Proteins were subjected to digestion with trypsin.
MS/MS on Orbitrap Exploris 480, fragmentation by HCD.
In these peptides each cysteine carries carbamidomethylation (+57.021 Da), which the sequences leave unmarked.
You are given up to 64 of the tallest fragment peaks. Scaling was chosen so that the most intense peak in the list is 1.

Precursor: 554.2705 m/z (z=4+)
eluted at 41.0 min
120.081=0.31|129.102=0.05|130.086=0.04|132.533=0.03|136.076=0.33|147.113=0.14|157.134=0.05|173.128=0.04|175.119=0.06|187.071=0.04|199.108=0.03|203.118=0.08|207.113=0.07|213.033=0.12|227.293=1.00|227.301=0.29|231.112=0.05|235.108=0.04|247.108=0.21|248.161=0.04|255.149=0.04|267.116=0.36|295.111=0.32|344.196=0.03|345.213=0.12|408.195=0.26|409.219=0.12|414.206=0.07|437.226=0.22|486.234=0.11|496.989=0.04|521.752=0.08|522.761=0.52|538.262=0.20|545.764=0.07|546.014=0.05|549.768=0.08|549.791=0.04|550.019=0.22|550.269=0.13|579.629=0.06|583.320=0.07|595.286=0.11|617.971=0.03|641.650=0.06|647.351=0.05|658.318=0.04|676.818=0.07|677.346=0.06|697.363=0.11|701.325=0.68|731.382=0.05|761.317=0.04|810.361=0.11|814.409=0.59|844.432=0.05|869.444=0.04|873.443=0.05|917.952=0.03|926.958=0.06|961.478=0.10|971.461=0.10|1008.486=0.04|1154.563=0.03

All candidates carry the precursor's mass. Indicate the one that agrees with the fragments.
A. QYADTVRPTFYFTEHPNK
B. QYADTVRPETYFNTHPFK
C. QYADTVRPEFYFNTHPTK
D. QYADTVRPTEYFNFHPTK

C
Matched b and y fragment ions: 4 for A, 5 for B, 10 for C and 6 for D.

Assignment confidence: almost certain
What each peak is: 136.076 (Y immonium) | 120.081 (F immonium) | 550.019 (precursor-NH3^4) | 147.113 (y1) | 550.269 (precursor-NH3^4 iso1) | 345.213 (y3) | 697.363 (y6) | 595.286 (b10-H2O^2) | 549.768 (precursor-H2O^4) | 521.752 (b9-H2O^2) | 676.818 (b11-H2O^2) | 414.206 (y7-NH3^2) | 583.320 (y5) | 579.629 (y14^3) | 641.650 (y16^3) | 129.102 (y1-H2O) | 844.432 (y7) | 130.086 (y1-NH3) | 248.161 (y2) | 617.971 (y15^3) | 1154.563 (y9)